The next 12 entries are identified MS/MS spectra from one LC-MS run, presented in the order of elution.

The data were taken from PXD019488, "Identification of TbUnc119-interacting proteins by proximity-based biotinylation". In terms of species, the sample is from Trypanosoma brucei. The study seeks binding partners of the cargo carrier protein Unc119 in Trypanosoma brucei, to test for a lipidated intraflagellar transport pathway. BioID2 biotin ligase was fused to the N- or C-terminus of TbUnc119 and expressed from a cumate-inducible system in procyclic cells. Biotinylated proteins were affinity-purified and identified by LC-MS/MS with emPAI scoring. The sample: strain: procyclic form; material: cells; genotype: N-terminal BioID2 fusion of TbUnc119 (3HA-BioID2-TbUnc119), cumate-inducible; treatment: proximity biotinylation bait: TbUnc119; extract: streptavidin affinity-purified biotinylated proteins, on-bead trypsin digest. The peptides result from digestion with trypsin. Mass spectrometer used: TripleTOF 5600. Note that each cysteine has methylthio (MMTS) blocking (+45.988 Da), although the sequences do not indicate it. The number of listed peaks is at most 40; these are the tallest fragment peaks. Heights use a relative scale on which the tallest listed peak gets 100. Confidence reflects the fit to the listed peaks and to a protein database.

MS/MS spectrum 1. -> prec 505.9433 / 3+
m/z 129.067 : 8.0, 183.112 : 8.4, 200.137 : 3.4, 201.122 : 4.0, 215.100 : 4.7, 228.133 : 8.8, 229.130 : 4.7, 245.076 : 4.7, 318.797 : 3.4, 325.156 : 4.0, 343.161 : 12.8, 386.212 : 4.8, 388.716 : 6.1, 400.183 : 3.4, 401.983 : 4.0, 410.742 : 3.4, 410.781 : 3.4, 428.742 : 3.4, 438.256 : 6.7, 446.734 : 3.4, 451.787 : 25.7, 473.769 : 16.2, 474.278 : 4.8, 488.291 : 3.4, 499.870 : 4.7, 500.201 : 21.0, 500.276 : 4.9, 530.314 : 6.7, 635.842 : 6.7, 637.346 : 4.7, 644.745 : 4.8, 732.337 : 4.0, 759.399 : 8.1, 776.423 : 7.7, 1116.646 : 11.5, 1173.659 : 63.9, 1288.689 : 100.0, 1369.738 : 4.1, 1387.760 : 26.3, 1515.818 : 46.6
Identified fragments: 129.07 b2, 200.14 a3, 228.13 b3, 325.16 b4-H2O, 343.16 b4, 386.21 y3, 388.72 y6^2+, 400.18 b5, 438.26 y7^2+, 473.77 y8^2+, 500.28 precursor-NH3^3+, 530.31 y9^2+, 635.84 y12-H2O^2+, 759.40 y6-NH3, 776.42 y6, 1116.65 y10, 1173.66 y11, 1288.69 y12, 1369.74 y13-H2O, 1387.76 y13, 1515.82 precursor
Proposed peptides:
- GAVDGGLAVPHRPNR (0.99)
Modified residues: none | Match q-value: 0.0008

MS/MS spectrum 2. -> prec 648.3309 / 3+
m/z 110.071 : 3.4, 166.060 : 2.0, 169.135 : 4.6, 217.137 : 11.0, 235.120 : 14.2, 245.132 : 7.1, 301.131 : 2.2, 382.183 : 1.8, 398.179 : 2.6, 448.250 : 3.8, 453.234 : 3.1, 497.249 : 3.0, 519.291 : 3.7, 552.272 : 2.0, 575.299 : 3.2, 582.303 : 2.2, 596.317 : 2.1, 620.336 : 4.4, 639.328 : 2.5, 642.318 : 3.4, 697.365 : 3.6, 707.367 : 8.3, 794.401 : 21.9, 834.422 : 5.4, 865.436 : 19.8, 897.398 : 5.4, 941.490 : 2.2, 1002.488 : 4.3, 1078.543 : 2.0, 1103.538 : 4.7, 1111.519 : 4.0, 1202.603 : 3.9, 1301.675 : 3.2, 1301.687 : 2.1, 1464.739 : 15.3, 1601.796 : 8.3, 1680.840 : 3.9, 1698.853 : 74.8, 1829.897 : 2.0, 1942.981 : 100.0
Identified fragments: 110.07 imm. H, 217.14 a2, 235.12 internal PH, 245.13 b2, 301.13 internal HY, 398.18 internal PHY, 448.25 y4, 497.25 internal PHYV, 519.29 y5, 552.27 y11^2+, 575.30 b10^2+, 596.32 internal PHYVV, 620.34 y6, 642.32 b5, 697.37 internal PHYVVT, 707.37 y7, 794.40 y8, 834.42 b16^2+, 865.44 y9, 941.49 b8, 1002.49 y10, 1078.54 b9, 1103.54 y11, 1202.60 y12, 1301.68 y13, 1464.74 y14, 1601.80 y15, 1680.84 y16-H2O, 1698.85 y16, 1829.90 y17, 1942.98 precursor
Proposed peptides:
- LMPHYVVTHASSTATATR (0.99)
Modified residues: none | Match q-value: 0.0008

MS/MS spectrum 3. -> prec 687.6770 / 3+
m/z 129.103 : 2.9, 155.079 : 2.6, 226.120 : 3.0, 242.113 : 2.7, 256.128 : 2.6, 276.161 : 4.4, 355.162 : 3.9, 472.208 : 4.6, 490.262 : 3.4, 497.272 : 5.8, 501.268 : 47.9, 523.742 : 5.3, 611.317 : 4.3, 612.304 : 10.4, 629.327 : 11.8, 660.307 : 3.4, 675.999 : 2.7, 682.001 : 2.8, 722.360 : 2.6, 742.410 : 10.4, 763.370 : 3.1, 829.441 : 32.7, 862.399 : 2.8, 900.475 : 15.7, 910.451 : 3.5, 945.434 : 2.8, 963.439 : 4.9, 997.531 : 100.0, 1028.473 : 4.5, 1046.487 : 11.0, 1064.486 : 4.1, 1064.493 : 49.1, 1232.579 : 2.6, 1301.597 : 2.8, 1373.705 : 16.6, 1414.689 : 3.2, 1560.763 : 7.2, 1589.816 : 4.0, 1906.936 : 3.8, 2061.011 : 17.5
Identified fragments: 129.10 y1-H2O, 155.08 b2, 226.12 internal QP, 242.11 b3, 256.13 internal PAS, 276.16 y2, 355.16 internal PQE, 472.21 b5, 490.26 y9-H2O^2+, 497.27 internal PASLQ, 501.27 y4, 523.74 b10-H2O^2+, 611.32 y5-H2O, 612.30 y5-NH3, 629.33 y5, 660.31 b13^2+, 682.00 precursor-NH3^3+, 742.41 y6, 829.44 y7, 862.40 b8, 900.48 y8, 910.45 y16^2+, 945.43 b9-H2O, 963.44 b9, 997.53 y9, 1046.49 b10-H2O, 1064.49 b10, 1232.58 b12, 1301.60 b13-H2O, 1414.69 b14-H2O, 1560.76 b15, 1589.82 y14, 1906.94 y17, 2061.01 precursor
Proposed peptides:
- GPSTEFKDTTPASLQPQEK (0.99)
Modified residues: none | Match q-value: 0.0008

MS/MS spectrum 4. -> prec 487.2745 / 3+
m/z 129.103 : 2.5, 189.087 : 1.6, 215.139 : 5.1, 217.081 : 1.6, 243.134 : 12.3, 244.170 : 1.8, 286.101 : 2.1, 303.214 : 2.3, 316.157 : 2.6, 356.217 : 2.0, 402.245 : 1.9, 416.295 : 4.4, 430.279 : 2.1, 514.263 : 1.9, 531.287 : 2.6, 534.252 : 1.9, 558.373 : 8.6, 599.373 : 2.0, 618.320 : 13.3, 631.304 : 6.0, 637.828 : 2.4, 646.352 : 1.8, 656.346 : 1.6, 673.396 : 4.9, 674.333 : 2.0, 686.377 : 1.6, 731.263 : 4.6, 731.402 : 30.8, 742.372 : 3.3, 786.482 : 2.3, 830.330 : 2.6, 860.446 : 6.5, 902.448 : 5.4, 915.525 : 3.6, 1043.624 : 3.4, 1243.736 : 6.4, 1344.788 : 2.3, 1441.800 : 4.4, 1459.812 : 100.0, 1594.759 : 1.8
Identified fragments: 189.09 a2, 217.08 b2, 244.17 y4^2+, 286.10 b3-H2O, 303.21 y2, 416.30 y3, 558.37 y5, 673.40 y6, 674.33 b6, 786.48 y7, 902.45 b8, 915.53 y8, 1043.62 y9, 1243.74 y11, 1344.79 y12, 1459.81 precursor
Proposed peptides:
- DTSIKEIDAALKR (0.99)
Modified residues: none | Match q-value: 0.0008

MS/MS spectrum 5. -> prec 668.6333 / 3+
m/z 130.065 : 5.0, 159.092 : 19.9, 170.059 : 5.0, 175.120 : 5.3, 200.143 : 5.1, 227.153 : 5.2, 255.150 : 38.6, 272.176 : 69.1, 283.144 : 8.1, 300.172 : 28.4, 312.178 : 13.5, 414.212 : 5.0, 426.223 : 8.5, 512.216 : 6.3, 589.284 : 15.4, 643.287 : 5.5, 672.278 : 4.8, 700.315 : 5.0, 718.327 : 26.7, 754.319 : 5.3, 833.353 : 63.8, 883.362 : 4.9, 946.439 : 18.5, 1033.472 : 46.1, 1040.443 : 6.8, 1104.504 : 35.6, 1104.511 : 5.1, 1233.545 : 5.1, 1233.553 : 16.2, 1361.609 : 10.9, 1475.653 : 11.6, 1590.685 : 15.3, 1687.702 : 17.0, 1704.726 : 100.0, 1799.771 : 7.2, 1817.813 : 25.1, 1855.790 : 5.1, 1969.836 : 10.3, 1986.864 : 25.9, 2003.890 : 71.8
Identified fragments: 159.09 imm. W, 175.12 y1, 272.18 a2, 300.17 b2, 312.18 y2, 414.21 b3, 426.22 y3, 512.22 b4-NH3, 589.28 y4, 643.29 b5, 700.32 y5-H2O, 718.33 y5, 754.32 b6-NH3, 833.35 y6, 883.36 b7-NH3, 946.44 y7, 1033.47 y8, 1040.44 b9-H2O, 1104.50 y9, 1233.55 y10, 1361.61 y11, 1475.65 y12, 1590.69 y13, 1687.70 y14-NH3, 1704.73 y14, 1817.81 y15, 2003.89 precursor
Proposed peptides:
- WLNDNQEASLDEYNHR (0.99)
Modified residues: none | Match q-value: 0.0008

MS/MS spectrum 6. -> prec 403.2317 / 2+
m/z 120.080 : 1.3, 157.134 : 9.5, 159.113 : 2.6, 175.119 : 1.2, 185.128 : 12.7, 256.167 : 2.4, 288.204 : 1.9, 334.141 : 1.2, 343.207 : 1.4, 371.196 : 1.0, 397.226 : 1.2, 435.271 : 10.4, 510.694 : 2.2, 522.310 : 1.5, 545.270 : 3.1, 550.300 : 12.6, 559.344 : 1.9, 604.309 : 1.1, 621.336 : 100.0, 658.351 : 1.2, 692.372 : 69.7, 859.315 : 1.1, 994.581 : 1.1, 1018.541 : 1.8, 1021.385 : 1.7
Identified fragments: 120.08 imm. F, 157.13 a2, 175.12 y1, 185.13 b2, 256.17 b3, 288.20 y2, 334.14 internal ADF, 371.20 b4, 435.27 y3, 550.30 y4, 604.31 y5-NH3, 621.34 y5, 692.37 y6
Proposed peptides:
- IAADFLR (0.99)
Modified residues: none | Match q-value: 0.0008

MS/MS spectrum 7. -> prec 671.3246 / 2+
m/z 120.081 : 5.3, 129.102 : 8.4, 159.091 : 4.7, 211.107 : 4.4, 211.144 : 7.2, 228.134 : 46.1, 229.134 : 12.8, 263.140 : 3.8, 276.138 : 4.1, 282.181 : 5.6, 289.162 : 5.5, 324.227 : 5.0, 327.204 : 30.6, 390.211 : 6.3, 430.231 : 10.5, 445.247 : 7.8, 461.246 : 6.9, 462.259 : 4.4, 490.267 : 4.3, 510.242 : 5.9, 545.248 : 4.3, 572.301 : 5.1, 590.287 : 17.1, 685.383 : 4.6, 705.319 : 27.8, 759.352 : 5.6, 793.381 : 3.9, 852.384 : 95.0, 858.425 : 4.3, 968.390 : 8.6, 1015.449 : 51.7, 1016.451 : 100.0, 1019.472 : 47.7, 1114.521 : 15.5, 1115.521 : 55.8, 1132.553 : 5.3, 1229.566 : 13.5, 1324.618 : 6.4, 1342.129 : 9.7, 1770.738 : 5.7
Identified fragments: 120.08 imm. F, 211.11 b2-NH3, 228.13 b2, 263.14 internal VY, 289.16 y3, 327.20 b3, 390.21 y4, 461.25 y5, 490.27 b4, 590.29 y6, 705.32 y7, 852.38 y8, 1015.45 y9, 1114.52 y10
Proposed peptides:
- INVYFDEATGGR (0.99)
Modified residues: none | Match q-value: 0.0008

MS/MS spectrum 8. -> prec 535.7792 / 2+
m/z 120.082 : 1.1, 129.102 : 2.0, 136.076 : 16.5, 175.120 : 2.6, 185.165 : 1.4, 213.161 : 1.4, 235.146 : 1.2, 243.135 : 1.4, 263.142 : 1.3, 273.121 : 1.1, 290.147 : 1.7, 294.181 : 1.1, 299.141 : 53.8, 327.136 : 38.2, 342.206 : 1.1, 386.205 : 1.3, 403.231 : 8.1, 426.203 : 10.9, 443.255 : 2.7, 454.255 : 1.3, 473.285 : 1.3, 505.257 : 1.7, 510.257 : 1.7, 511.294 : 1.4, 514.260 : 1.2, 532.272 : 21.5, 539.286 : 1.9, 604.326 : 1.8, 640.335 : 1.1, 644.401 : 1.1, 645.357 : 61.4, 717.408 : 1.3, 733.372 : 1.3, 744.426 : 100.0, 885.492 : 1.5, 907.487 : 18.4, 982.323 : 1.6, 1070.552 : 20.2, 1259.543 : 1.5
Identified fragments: 136.08 imm. Y, 175.12 y1, 185.17 internal VL-CO, 213.16 internal VL, 235.15 internal YV-CO, 243.14 internal LE, 263.14 internal YV, 273.12 y2-NH3, 290.15 y2, 299.14 a2, 327.14 b2, 342.21 internal VLE, 386.21 y3-NH3, 403.23 y3, 426.20 b3, 454.26 y7^2+, 511.29 a4, 514.26 y4-H2O, 532.27 y4, 539.29 b4, 645.36 y5, 744.43 y6, 907.49 y7, 1070.55 precursor
Proposed peptides:
- YYVLEIDR (0.99)
Modified residues: none | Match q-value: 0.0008

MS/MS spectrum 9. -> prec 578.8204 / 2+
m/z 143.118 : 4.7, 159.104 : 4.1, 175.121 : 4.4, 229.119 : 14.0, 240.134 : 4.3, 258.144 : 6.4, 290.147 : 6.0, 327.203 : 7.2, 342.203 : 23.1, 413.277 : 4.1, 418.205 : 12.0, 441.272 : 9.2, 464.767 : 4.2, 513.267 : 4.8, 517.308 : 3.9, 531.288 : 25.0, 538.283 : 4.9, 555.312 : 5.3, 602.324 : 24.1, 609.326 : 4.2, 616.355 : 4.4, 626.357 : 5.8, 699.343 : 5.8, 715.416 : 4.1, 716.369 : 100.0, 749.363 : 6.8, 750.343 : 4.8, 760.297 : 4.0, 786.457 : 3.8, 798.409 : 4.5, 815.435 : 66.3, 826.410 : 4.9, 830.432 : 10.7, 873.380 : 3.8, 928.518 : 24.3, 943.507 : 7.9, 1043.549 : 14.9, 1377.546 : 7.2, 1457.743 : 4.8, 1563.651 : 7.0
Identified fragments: 175.12 y1, 229.12 b2, 290.15 y2, 327.20 internal IVN, 342.20 b3, 413.28 a4, 418.21 y3, 441.27 b4, 464.77 y8^2+, 513.27 y9-H2O^2+, 531.29 y4, 538.28 b5-NH3, 555.31 b5, 602.32 y5, 609.33 b6-NH3, 626.36 b6, 699.34 y6-NH3, 716.37 y6, 798.41 y7-NH3, 815.44 y7, 928.52 y8, 1043.55 y9
Proposed peptides:
- LDIVNALQDR (0.99)
Modified residues: none | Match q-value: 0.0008

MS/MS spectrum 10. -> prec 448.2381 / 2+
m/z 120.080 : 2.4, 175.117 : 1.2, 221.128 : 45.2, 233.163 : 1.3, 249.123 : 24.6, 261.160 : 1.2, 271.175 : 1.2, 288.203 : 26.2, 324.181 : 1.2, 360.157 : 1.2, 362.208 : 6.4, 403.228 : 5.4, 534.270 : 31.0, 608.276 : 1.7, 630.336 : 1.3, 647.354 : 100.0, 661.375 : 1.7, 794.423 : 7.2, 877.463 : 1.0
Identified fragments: 120.08 imm. F, 175.12 y1, 221.13 a2, 233.16 internal FL-CO, 249.12 b2, 261.16 internal FL, 271.18 y2-NH3, 288.20 y2, 324.18 y5^2+, 360.16 internal LMD, 362.21 b3, 403.23 y3, 534.27 y4, 608.28 b5, 647.35 y5, 794.42 y6
Proposed peptides:
- TFLMDLR (0.99)
Modified residues: none | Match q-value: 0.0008

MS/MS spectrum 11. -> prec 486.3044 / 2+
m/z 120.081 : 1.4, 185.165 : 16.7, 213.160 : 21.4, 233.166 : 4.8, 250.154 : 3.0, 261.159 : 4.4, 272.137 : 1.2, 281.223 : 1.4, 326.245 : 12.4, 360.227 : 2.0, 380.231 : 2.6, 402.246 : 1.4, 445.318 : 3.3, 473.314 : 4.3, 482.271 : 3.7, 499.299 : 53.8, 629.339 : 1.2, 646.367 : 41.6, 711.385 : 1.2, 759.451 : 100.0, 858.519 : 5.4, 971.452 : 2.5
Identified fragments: 120.08 imm. F, 185.17 a2, 213.16 b2, 233.17 internal LF-CO, 250.15 y4^2+, 261.16 internal LF, 272.14 y2-NH3, 326.25 b3, 360.23 internal VLF, 380.23 y6^2+, 402.25 y3, 445.32 a4, 473.31 b4, 482.27 y4-NH3, 499.30 y4, 629.34 y5-NH3, 646.37 y5, 759.45 y6, 858.52 y7
Proposed peptides:
- LVLFPLNR (0.99)
Modified residues: none | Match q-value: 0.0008

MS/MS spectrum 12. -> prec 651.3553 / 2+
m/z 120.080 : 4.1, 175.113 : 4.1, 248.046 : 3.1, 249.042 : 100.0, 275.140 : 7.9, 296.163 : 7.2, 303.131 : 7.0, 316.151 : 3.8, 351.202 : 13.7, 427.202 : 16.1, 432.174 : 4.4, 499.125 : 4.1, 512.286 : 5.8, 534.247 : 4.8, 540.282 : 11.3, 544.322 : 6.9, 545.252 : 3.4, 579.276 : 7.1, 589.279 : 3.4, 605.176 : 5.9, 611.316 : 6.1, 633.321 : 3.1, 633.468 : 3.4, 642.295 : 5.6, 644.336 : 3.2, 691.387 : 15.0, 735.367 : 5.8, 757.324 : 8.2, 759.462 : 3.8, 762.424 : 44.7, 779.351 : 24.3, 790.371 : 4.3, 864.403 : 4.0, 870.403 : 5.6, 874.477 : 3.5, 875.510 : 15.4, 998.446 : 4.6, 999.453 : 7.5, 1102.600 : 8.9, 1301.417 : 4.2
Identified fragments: 120.08 imm. F, 296.16 b3, 427.20 b4, 540.28 b5, 544.32 y5, 611.32 b6, 691.39 y6, 762.42 y7, 875.51 y8
Proposed peptides:
- [Gln->pyro-Glu]-QLAMIAFANALR (0.90)
Modified residues: cyclisation to pyroglutamate on the N-terminus | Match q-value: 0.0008